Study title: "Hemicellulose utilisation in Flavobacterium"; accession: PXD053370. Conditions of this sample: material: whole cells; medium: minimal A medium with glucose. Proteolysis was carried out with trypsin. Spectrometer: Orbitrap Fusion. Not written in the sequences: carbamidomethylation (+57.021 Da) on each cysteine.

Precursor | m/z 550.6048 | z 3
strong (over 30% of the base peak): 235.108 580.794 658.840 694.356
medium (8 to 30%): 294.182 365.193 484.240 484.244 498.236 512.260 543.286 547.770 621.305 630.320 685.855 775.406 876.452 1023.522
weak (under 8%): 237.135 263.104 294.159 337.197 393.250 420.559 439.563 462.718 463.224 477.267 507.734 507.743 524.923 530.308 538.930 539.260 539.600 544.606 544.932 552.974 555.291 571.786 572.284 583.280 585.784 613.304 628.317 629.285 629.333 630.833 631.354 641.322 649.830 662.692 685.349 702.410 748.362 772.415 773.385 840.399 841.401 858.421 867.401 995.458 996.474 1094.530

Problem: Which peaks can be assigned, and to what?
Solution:
a2 235.11
int VH 237.14
b2 263.10
y2 294.18
int AGVH 365.19
y3 393.25
y12 3+ 439.56
y9 2+ 512.26
y4 530.31
precursor-H2O 3+ 544.61
precursor-NH3 3+ 544.93
y10-H2O 2+ 571.79
y10-NH3 2+ 572.28
y10 2+ 580.79
b12 2+ 629.29
y11 2+ 630.32
y5 631.35
y12-H2O 2+ 649.83
y12 2+ 658.84
y13-H2O 2+ 685.35
y13-NH3 2+ 685.86
y13 2+ 694.36
y7 775.41
y8 876.45
y9 1023.52

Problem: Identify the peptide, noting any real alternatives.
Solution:
1) DFAGVHFTGSTHVFK - firm, 99%